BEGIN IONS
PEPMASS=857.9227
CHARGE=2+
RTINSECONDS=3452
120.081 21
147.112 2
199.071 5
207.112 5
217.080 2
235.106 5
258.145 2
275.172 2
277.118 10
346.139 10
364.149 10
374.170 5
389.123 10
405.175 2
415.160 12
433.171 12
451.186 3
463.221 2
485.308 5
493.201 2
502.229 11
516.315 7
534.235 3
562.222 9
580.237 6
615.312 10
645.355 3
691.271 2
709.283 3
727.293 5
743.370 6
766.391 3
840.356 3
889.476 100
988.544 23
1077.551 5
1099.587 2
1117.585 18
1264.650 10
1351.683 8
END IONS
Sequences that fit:
1. ESFSFEVPFEQIQK, 0.99
Calculated monoisotopic mass: 1713.8250 Da | Protein's organism: Homo sapiens
Peak annotations: y1 at 147.112, y2 at 275.172, y4 at 516.315, y5 at 645.355, y7 at 889.476, y8 at 988.544, y9 at 1117.585, y10 at 1264.650, y11 at 1351.683, b2 at 217.080, b3 at 364.149, b4 at 451.186, b6 at 727.293, y2-NH3 at 258.145, y9-H2O at 1099.587, b2-H2O at 199.071, b3-H2O at 346.139, b4-H2O at 433.171, b5-H2O at 580.237, b6-H2O at 709.283, int. SF-CO at 207.112, int. SF at 235.106, int. FE at 277.118, int. PFE at 374.170, int. FEQ at 405.175, int. SFEV at 463.221, int. PFEQ at 502.229, int. PFEQI at 615.312, int. PFEQIQ at 743.370, imm. F at 120.081

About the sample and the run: Material from Homo sapiens was analysed. Dissociation method: HCD.